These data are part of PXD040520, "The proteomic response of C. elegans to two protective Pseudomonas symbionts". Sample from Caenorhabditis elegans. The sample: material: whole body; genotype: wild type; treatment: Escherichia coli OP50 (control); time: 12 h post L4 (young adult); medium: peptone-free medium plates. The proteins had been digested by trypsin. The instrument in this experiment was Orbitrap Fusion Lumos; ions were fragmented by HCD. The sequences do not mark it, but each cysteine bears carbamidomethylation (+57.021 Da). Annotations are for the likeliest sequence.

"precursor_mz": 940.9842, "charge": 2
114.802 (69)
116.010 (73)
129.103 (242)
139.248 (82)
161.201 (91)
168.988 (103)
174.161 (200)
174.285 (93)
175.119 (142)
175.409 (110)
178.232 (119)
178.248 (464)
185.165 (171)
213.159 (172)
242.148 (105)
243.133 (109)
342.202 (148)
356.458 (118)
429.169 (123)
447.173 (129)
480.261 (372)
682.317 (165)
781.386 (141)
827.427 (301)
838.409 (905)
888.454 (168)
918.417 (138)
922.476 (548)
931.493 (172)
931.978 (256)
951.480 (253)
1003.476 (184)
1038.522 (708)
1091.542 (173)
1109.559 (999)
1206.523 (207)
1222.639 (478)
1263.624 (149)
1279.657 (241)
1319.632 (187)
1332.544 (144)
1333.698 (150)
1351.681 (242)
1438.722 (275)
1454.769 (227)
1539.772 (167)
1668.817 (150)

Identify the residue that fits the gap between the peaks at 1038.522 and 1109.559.
They sit 71.037 apart, and that matches alanine (A) (residue mass 71.037).

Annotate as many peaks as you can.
[(175.12, "y(1) +R"), (480.26, "y(4) +FSA"), (682.32, "y(6) +SD"), (781.39, "y(7) +V"), (838.41, "y(8) +G"), (951.48, "y(9) +I"), (1038.52, "y(10) +S"), (1109.56, "y(11) +A"), (1222.64, "y(12) +I"), (1351.68, "y(13) +E"), (1438.72, "y(14) +S"), (1539.77, "y(15) +T"), (1668.82, "y(16) +E"), (213.16, "b(2) +LV"), (342.20, "b(3) +E"), (1091.54, "y(11)-H2O"), (1333.70, "y(13)-H2O"), (185.17, "a(2)"), (931.98, "parent-H2O^2"), (243.13, "internal-EI"), (447.17, "internal-ETSE")]

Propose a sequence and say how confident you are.
LVETSEIASIGVSDFSAR, 99%

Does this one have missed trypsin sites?
No, none.

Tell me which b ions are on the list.
b2 and b3.